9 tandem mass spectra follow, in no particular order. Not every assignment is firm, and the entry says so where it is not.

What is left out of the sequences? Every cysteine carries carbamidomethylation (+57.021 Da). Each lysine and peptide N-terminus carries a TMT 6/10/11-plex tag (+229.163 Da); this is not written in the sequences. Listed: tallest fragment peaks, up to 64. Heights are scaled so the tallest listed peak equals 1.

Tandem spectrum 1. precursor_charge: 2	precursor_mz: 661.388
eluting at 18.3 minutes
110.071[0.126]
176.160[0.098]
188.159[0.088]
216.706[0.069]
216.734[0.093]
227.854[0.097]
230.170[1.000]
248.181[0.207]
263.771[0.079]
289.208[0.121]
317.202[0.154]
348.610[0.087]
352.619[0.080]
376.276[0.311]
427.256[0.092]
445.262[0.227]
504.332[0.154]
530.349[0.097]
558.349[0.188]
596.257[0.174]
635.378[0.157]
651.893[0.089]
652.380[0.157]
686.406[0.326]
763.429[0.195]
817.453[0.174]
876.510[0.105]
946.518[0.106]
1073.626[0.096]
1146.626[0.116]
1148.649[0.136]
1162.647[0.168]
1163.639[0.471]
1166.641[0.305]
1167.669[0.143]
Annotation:
ion	m/z
intact tag	230.17
b4+	686.41
y1+	376.28
b2+	445.26
y4+	763.43
b3+	558.35
b5+	817.45
y3+	635.38
p-NH3++	652.38
b1+	317.20
y2+	504.33
a1+	289.21
y5+	876.51
a3+	530.35
b2-H2O+	427.26
p-H2O++	651.89
Best match: SQLQMQK selected as M+1 [almost certain, 99%]

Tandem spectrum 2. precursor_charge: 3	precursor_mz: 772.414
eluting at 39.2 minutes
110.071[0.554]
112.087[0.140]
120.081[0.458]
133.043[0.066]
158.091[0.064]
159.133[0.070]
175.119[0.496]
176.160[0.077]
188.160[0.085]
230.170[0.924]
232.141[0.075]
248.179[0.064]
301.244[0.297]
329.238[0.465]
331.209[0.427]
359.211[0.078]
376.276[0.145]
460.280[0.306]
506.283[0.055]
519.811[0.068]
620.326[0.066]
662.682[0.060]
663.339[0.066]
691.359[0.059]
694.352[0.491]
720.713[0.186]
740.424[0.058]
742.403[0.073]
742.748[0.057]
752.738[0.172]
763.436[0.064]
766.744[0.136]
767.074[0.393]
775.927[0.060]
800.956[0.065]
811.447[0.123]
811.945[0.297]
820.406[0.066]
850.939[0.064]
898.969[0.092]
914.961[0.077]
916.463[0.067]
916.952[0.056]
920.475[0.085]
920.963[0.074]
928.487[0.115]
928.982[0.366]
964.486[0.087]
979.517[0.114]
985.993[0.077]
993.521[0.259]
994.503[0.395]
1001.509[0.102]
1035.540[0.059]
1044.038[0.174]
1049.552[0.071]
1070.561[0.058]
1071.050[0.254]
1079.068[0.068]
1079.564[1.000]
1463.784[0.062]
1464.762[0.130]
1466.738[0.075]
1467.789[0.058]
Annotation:
ion	m/z
intact tag	230.17
y1+	175.12
y6+	694.35
b1+	329.24
y3+	331.21
b2+	460.28
a1+	301.24
b15++	1071.05
Imm-R-NH3	112.09
p-NH3+++	766.74
b10++	811.45
b12++	928.49
y2+	232.14
Imm-C(cam)	133.04
y1-NH3+	158.09
y11-H2O+	1467.79
Best match: VMPICLPSKDYAEVGR with a sodium ion in place of a proton (+21.982 Da); the site is not settled [about even, 40%]

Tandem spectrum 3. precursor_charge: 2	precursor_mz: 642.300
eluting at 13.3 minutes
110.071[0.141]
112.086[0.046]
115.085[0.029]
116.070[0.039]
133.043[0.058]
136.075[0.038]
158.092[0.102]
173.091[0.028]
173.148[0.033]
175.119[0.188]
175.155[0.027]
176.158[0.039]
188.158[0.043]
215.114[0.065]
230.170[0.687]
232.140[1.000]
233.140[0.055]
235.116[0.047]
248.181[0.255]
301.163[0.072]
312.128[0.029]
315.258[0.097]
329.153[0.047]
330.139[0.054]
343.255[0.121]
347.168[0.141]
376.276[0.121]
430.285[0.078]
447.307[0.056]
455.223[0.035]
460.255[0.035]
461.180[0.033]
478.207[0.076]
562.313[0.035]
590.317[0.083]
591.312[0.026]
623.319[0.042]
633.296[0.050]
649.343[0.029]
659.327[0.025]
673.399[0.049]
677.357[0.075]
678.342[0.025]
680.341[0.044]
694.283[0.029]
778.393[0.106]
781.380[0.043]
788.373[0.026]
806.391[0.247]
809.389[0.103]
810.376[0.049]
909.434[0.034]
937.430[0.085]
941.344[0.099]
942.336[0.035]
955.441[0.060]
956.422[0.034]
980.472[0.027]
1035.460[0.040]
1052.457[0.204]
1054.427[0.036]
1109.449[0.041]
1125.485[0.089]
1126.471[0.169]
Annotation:
ion	m/z
y2+	232.14
intact tag	230.17
b5+	806.39
b7+	1052.46
y1+	175.12
y3+	347.17
b1+	343.26
a5+	778.39
y1-NH3+	158.09
y8+	941.34
a1+	315.26
b6+	937.43
b3+	590.32
b2+	430.29
y4+	478.21
y2-NH3+	215.11
Imm-C(cam)	133.04
y3-NH3+	330.14
p-H2O++	633.30
Imm-R-NH3	112.09
a6+	909.43
y4-NH3+	461.18
y6+	694.28
b5-H2O+	788.37
Best match: LSCSEMN[Deamidated]GR [almost certain, 99%]

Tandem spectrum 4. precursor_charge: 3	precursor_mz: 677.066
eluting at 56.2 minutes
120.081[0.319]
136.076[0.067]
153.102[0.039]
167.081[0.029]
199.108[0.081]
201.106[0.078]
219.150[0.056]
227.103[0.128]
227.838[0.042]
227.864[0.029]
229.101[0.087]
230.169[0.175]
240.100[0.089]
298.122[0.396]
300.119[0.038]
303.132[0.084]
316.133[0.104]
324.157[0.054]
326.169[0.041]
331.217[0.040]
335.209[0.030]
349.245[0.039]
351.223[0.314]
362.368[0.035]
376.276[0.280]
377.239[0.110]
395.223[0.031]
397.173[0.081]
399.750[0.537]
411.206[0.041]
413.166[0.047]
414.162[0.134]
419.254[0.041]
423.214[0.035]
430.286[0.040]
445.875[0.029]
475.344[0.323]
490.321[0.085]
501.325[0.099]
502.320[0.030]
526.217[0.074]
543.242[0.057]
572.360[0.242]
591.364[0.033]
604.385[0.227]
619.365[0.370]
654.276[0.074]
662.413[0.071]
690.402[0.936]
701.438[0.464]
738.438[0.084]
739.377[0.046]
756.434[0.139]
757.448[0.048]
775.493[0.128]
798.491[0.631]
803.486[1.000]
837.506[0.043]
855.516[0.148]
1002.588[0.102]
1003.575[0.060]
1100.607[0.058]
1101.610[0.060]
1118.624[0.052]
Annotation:
ion	m/z
b5+	803.49
b4+	690.40
y5+	798.49
y5++	399.75
y4+	701.44
internal PMS-H2O	298.12
b3+	619.37
y2+	475.34
Imm-F	120.08
y4++	351.22
y1+	376.28
y3+	604.39
intact tag	230.17
internal PE	227.10
a5+	775.49
b1+	377.24
internal PMS	316.13
internal PM	229.10
b2+	490.32
internal PE-CO	199.11
internal PM-CO	201.11
b8-H2O+ isotope	1101.61
b8-H2O+	1100.61
internal PPE	324.16
internal PEV	326.17
a1+	349.25
a3+	591.36
Best match: FLEAIPMSIPPEVK [almost certain, 99%]

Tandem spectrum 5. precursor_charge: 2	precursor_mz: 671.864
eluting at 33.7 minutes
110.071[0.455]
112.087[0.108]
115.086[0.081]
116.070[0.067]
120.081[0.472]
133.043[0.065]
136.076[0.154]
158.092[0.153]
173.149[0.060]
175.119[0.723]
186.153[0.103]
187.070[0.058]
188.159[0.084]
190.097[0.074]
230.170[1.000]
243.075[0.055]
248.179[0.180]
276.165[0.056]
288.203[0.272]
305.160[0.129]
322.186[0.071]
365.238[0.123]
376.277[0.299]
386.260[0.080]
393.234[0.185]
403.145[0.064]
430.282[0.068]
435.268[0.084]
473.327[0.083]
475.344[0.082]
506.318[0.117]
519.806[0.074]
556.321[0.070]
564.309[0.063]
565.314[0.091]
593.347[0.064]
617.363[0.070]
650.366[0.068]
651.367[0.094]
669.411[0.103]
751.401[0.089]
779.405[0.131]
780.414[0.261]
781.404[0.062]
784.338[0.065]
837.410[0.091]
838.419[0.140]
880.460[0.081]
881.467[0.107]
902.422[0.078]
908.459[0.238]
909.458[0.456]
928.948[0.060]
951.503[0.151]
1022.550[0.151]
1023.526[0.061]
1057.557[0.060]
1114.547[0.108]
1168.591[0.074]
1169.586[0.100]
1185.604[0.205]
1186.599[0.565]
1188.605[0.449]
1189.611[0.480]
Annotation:
ion	m/z
intact tag	230.17
y1+	175.12
Imm-F	120.08
b6+	908.46
b1+	393.23
Imm-Y	136.08
y1-NH3+	158.09
b5+	779.41
y2-NH3+	305.16
a1+	365.24
b2+	506.32
Imm-R-NH3	112.09
b8+ isotope	1169.59
y7+	837.41
y3+	435.27
a6+	880.46
b8+	1168.59
y2+	322.19
b4+	650.37
internal SGEE	403.15
b3+	593.35
y4+	564.31
Best match: YLSGEEIFR [almost certain, 99%]

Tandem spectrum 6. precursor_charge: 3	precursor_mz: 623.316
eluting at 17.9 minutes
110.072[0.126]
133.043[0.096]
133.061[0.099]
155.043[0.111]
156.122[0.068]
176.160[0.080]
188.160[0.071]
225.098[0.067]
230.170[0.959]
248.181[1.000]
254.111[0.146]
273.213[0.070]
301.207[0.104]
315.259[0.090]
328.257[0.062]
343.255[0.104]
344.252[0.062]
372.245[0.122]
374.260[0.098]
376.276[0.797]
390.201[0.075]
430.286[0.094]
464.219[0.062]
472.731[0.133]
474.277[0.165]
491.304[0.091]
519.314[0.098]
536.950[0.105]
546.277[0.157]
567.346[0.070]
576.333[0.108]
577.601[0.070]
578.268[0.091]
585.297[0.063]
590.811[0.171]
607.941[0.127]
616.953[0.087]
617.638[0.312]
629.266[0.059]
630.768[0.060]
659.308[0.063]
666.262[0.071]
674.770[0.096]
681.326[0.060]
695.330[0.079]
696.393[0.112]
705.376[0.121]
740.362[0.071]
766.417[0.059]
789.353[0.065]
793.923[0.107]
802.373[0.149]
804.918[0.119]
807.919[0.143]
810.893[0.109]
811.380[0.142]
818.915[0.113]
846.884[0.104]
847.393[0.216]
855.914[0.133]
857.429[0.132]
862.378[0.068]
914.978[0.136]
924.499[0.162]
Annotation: no ion series assigned
Best match: unidentified

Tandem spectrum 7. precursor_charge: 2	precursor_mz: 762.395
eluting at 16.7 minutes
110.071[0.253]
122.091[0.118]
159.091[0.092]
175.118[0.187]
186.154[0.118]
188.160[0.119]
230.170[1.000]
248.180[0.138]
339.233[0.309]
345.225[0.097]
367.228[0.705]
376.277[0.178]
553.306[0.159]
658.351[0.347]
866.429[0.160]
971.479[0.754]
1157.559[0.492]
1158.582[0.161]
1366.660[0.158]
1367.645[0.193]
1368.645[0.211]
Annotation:
ion	m/z
intact tag	230.17
y9+	971.48
b1+	367.23
y10+	1157.56
y6+	658.35
a1+	339.23
Imm-H	110.07
y1+	175.12
b5+	866.43
b2+	553.31
y3+	345.23
Imm-W	159.09
Best match: HWPSEPSEAVR [almost certain, 99%]

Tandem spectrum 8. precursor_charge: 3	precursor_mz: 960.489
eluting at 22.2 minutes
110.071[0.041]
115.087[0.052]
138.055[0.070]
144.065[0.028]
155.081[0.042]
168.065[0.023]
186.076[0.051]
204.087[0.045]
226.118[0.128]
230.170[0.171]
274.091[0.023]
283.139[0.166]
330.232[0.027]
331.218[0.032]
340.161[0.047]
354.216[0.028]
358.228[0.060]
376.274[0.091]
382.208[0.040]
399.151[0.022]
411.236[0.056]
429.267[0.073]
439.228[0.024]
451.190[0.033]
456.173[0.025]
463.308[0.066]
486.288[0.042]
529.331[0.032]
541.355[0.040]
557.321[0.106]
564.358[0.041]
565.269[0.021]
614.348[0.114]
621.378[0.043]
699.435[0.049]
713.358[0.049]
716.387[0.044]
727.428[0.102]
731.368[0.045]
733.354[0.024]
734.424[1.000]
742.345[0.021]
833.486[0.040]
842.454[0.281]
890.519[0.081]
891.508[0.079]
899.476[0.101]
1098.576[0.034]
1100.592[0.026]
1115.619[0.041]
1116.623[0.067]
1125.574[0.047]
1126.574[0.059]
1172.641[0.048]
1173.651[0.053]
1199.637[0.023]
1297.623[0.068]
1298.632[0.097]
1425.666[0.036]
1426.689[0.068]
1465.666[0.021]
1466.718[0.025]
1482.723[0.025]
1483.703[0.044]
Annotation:
ion	m/z
y5+	734.42
b8+	842.45
intact tag	230.17
internal QGP	283.14
internal PQ	226.12
b6+	614.35
b5+	557.32
b7+	727.43
b9+	899.48
b13+ isotope	1298.63
y1+	376.27
y7+	890.52
b3+	429.27
b13+	1297.62
y2+	463.31
b2+	358.23
b11+ isotope	1126.57
y10+ isotope	1173.65
a7+	699.44
y10+	1172.64
b11+	1125.57
internal GPQG	340.16
y4+	621.38
b4+	486.29
internal GP	155.08
y3+	564.36
y9+	1115.62
internal PQGV	382.21
y6+	833.49
b14+	1425.67
a5+	529.33
a2+	330.23
b15+	1482.72
internal DGPE	399.15
b15-NH3+	1465.67
internal PQGPQG	565.27
Best match: GAAGAGLDGPEGDQGPQGPQGVP[Oxidation]GTSK [highly likely, 90%]

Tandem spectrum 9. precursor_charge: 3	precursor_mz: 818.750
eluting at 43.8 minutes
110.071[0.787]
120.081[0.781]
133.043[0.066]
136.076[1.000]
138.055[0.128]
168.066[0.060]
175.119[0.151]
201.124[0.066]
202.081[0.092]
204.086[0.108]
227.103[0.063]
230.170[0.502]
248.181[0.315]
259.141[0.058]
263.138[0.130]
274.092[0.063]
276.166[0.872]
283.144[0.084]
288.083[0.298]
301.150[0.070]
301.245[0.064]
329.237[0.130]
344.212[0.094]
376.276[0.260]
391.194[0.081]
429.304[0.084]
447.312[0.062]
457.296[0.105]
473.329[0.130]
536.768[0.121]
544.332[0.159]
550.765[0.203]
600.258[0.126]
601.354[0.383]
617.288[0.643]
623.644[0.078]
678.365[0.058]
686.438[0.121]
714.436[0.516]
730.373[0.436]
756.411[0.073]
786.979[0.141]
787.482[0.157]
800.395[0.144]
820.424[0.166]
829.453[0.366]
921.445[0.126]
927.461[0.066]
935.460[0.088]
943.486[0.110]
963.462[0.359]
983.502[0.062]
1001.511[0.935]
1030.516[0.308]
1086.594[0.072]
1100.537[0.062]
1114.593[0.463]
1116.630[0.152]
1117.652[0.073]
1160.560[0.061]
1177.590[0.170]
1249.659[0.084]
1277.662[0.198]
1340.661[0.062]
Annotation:
ion	m/z
Imm-Y	136.08
b8+	1001.51
y2+	276.17
Imm-F	120.08
y5+	617.29
b5+	714.44
intact tag	230.17
b9+	1114.59
y6+	730.37
b4+	601.35
b6+	829.45
y9+	1030.52
internal N[Deamidated]GD	288.08
b10+	1277.66
y10+	1177.59
b3+	544.33
y1+	175.12
b1+	329.24
y5-NH3+	600.26
a5+	686.44
y8+	943.49
internal SN	202.08
a10+	1249.66
y3+	391.19
a9+	1086.59
internal SNV	301.15
y16++	927.46
a1+	301.25
internal PE	227.10
y11+	1340.66
b8-H2O+	983.50
y10-NH3+	1160.56
y2-NH3+	259.14
Best match: VSQGLN[Deamidated]GDLYFSNVLPEDTR [highly likely, 90%]

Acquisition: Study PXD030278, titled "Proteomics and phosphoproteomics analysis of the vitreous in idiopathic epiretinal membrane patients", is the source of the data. The sample was sourced from Homo sapiens. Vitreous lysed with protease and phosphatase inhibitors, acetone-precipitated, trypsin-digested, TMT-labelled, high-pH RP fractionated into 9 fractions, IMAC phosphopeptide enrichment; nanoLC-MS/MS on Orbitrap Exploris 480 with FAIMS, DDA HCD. Sample conditions: material: vitreous humor. The digestion used trypsin. Spectra were acquired by HCD fragmentation; the instrument was Orbitrap Exploris 480.